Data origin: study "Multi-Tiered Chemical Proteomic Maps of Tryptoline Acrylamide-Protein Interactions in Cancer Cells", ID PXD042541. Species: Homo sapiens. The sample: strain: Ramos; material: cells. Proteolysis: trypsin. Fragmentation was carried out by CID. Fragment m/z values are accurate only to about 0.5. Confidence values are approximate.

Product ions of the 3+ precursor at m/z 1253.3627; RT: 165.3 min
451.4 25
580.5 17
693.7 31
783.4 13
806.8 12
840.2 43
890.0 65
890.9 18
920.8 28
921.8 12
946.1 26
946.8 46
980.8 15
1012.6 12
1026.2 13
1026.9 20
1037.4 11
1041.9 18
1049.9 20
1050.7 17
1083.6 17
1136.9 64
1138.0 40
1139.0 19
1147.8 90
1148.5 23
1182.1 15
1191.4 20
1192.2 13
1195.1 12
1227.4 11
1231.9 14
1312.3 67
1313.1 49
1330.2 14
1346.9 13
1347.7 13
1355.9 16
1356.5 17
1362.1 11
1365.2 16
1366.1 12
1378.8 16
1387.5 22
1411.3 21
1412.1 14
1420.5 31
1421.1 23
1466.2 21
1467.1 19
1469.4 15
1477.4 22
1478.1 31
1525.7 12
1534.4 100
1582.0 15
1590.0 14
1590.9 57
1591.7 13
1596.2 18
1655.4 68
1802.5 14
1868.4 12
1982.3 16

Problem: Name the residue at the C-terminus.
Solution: Lysine, K.

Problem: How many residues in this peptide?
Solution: It has 25 residues.

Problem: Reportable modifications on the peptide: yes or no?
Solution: Yes - a TMTpro tag on the N-terminus, a TMTpro tag on K1, carbamidomethylation on C13 and a TMTpro tag on K25.

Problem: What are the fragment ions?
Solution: 451.4 = y1, 580.5 = y2, 693.7 = y3, 806.8 = y4, 920.8 = y5, 1049.9 = y6, 1136.9 = y7, 1378.8 = y9, 1868.4 = y13, 1195.1 = b5, 1365.2 = b7, 783.4 = b9 2+, 840.2 = b10 2+, 890.0 = b11 2+, 1026.2 = b13 2+, 1590.0 = b23 2+, 1231.9 = y8-H2O, 1182.1 = b16-H2O 2+, 1466.2 = y10 or a8, 921.8 = y5 iso1, 1050.7 = y6 iso1, 1138.0 = y7 iso1, 1366.1 = b7 iso1

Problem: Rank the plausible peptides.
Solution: [TMTpro]-K[TMTpro]LENTGIEANVLC[Carbamidomethyl]LESEISENILEK[TMTpro] (confident)

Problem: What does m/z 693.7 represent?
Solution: m/z 693.7 is identified as y3, representing the last 3 residues (LEK), charge 1+.

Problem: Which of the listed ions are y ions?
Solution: y1, y2, y3, y4, y5, y6, y7, y9 and y13.